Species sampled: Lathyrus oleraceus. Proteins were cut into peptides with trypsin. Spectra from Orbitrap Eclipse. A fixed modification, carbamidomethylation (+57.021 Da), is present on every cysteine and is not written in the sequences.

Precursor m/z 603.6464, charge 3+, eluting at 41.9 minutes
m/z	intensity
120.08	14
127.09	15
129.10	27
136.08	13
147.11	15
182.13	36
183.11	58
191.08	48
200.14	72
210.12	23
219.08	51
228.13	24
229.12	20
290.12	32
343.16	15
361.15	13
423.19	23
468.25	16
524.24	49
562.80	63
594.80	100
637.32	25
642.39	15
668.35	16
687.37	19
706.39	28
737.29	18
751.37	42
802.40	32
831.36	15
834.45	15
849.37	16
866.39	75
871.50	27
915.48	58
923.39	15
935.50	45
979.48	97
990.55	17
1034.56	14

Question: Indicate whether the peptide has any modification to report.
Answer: Yes. Mods: oxidation on M1 and oxidation on M16.

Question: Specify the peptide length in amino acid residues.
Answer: A total of 17 residues.

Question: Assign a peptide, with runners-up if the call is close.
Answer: {"M(ox)AAAIETAVTQGKLNM(ox)K": "99%"}

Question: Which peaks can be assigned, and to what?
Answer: 129.10 y1-H2O | 147.11 y1 | 191.08 a2 | 219.08 b2 | 290.12 b3 | 361.15 b4 | 468.25 y8++ | 642.39 y6-CH4SO | 668.35 y12++ | 706.39 y6 | 834.45 y7 | 871.50 y8-CH4SO | 935.50 y8 | 1034.56 y9
Likely interfering peptide: QVLDNLTM(ox)EK, 2+, precursor 603.81. Ions: 228.13 b2 | 423.19 y3 | 524.24 y4 | 637.32 y5 | 751.37 y6 | 866.39 y7 | 979.48 y8